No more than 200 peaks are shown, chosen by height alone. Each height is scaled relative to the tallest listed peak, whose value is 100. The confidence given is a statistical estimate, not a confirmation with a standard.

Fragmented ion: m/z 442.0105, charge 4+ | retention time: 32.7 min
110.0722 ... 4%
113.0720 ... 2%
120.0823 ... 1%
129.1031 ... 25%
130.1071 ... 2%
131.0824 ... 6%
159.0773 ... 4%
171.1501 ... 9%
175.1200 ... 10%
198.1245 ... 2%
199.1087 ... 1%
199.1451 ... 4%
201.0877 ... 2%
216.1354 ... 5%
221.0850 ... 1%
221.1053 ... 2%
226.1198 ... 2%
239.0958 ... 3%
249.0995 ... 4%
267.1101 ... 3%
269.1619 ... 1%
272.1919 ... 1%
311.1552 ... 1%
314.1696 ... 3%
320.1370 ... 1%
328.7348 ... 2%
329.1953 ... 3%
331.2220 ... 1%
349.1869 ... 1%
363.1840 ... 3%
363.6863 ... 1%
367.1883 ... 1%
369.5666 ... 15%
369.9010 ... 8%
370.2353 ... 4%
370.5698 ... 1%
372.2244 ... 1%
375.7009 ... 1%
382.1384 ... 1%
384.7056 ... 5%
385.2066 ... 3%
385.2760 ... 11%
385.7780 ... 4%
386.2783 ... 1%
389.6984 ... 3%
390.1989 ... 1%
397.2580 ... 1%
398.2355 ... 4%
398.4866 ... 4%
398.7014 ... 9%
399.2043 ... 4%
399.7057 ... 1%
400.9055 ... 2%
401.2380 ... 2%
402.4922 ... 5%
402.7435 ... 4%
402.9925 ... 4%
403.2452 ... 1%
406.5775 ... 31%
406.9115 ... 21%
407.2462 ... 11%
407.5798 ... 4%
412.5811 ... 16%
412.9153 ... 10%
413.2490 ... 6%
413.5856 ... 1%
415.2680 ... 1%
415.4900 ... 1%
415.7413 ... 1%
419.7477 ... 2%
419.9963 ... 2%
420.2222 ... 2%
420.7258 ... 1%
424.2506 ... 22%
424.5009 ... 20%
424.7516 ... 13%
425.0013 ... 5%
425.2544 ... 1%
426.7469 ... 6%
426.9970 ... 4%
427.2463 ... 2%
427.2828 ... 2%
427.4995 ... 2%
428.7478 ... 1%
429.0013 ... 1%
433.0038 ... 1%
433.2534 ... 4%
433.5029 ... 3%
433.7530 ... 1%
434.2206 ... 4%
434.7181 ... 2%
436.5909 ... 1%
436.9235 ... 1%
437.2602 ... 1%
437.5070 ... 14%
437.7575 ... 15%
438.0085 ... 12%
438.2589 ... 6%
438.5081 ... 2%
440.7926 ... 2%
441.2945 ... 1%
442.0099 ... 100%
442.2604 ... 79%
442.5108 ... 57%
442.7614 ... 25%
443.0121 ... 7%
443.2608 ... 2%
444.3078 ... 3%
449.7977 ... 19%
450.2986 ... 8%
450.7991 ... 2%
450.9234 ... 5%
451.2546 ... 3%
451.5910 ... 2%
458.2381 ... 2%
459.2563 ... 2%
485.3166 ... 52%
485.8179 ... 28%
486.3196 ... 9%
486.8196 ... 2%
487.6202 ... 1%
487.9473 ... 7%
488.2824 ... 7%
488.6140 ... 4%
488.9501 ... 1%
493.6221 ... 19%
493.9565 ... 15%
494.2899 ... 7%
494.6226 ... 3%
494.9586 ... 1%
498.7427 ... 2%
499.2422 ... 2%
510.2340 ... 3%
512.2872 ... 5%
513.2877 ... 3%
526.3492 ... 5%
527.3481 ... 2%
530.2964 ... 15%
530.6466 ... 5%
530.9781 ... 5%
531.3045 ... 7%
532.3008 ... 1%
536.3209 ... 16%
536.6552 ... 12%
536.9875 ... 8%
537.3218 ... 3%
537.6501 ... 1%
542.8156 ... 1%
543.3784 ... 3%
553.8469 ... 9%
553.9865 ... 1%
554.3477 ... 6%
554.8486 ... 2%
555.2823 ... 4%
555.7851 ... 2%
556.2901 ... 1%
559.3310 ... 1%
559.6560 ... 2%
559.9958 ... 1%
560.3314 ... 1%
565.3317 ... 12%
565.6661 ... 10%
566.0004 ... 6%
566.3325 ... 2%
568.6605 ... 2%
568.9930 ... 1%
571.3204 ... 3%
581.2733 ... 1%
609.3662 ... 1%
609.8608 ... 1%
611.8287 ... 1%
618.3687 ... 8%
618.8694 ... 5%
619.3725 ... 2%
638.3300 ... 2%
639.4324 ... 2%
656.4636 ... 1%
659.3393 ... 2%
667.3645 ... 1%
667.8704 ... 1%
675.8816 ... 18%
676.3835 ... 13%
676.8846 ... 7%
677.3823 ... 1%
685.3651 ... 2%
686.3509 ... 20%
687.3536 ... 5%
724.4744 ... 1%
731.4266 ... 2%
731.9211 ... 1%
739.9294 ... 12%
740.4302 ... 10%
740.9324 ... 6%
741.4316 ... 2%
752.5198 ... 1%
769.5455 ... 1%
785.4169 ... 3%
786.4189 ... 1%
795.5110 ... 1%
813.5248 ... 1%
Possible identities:
1. ASKKDEHAELIVLRR, high, 99%
Formula: C76H133N25O23 | Calculated monoisotopic mass: 1764.0006 Da | Error: +6.9 ppm | Intensity explained: 76% | Bond coverage: 14 of 14 | From protein: Sialidase-2 (NEU2, Q9Y3R4) | Residues: 42-56 | Protein's organism: Homo sapiens | Neutral mass: 1764.013 Da
Labelled peaks:
imm. H 110.0722
a2 131.0824
b2 159.0773
y1 175.1200
SK-18 internal 198.1245
AE internal 201.0877
SK internal 216.1354
EH-18 internal 249.0995
EH internal 267.1101
b3-18 269.1619
y4^2+ 272.1919
y5^2+ 328.7348
y2 331.2220
y9^3+ 369.5666
y9^3+ M+1 369.9010
y9^3+ M+2 370.2353
y9^3+ M+3 370.5698
KKD internal 372.2244
DEH internal 382.1384
y6^2+ 385.2760
y6^2+ M+1 385.7780
y6^2+ M+2 386.2783
b7-18^2+ 389.6984
b7-18^2+ M+1 390.1989
b4-18 397.2580
b7^2+ 398.7014
b7^2+ M+1 399.2043
b7^2+ M+2 399.7057
y13^4+ 402.4922
y13^4+ M+1 402.7435
y13^4+ M+2 402.9925
y13^4+ M+3 403.2452
y10^3+ 412.5811
y10^3+ M+1 412.9153
y10^3+ M+2 413.2490
y10^3+ M+3 413.5856
b4 415.2680
y14^4+ 424.2506
y14^4+ M+1 424.5009
y14^4+ M+2 424.7516
y14^4+ M+3 425.0013
y3-17 427.2828
b8^2+ 434.2206
b8^2+ M+1 434.7181
prec-18^4+ 437.5070
prec-17^4+ 437.7575
prec-17^4+ M+1 438.0085
prec-17^4+ M+2 438.2589
prec-17^4+ M+3 438.5081
prec^4+ 442.0099
prec^4+ M+1 442.2604
prec^4+ M+2 442.5108
prec^4+ M+3 442.7614
y3 444.3078
y7^2+ 449.7977
y7^2+ M+1 450.2986
y7^2+ M+2 450.7991
y11^3+ 450.9234
y11^3+ M+1 451.2546
y11^3+ M+2 451.5910
SKKD internal 459.2563
y8^2+ 485.3166
y8^2+ M+1 485.8179
y8^2+ M+2 486.3196
y8^2+ M+3 486.8196
y12^3+ 493.6221
y12^3+ M+1 493.9565
y12^3+ M+2 494.2899
y12^3+ M+3 494.6226
b9^2+ 498.7427
b9^2+ M+1 499.2422
KDEH internal 510.2340
b5-18 512.2872
b5-18 M+1 513.2877
y4-17 526.3492
y4-17 M+1 527.3481
b5 530.2964
b5 M+1 531.3045
y13^3+ 536.3209
y13^3+ M+1 536.6552
y13^3+ M+2 536.9875
y13^3+ M+3 537.3218
y4 543.3784
y9^2+ 553.8469
y9^2+ M+1 554.3477
y9^2+ M+2 554.8486
b10^2+ 555.2823
b10^2+ M+1 555.7851
b10^2+ M+2 556.2901
y14^3+ 565.3317
y14^3+ M+1 565.6661
y14^3+ M+2 566.0004
y14^3+ M+3 566.3325
y10-18^2+ 609.3662
b11^2+ 611.8287
y10^2+ 618.3687
y10^2+ M+1 618.8694
y10^2+ M+2 619.3725
y5-17 639.4324
y5 656.4636
b6 659.3393
y11-17^2+ 667.3645
y11-17^2+ M+1 667.8704
y11^2+ 675.8816
y11^2+ M+1 676.3835
y11^2+ M+2 676.8846
y11^2+ M+3 677.3823
y12^2+ 739.9294
y12^2+ M+1 740.4302
y12^2+ M+2 740.9324
y12^2+ M+3 741.4316
y6-17 752.5198
y6 769.5455

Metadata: The sample comes from Homo sapiens. Protein cleavage by trypsin. Peptides were fragmented with HCD.